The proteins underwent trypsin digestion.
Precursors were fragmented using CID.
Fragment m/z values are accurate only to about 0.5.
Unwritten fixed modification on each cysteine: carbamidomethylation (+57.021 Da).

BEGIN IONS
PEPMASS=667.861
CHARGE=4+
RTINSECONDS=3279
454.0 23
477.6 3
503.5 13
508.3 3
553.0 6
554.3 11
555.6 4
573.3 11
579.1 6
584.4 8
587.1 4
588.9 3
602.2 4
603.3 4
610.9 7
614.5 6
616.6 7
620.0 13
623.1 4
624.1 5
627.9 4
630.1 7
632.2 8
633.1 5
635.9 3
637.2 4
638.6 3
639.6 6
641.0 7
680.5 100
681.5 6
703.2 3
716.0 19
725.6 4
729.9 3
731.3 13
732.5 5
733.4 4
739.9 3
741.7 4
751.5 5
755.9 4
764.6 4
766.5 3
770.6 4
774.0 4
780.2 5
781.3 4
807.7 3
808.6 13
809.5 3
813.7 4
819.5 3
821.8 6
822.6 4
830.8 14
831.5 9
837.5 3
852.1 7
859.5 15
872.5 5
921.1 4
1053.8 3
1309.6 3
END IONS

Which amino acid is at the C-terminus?
It is arginine (R).

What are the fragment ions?
y13++ = 680.5; y13+++ = 454.0; y14++ = 716.0; y9++ = 503.5; b13++ = 620.0; y17++ = 808.6; b6 = 731.3; y5 = 554.3; b5-H2O or b12++ = 584.4; b6 M+1 = 732.5; y15++ = 751.5; y20++ = 921.1; b14 = 1309.6

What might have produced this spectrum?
{"LVFIEEPPGAGGAAPSAVPTRPPGPQR": "99%"}

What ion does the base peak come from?
Peak at m/z 680.5, assigned y13++: the last 13 residues (PSAVPTRPPGPQR), charge 2+.

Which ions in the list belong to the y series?
y5, y9, y13, y14, y15, y17 and y20.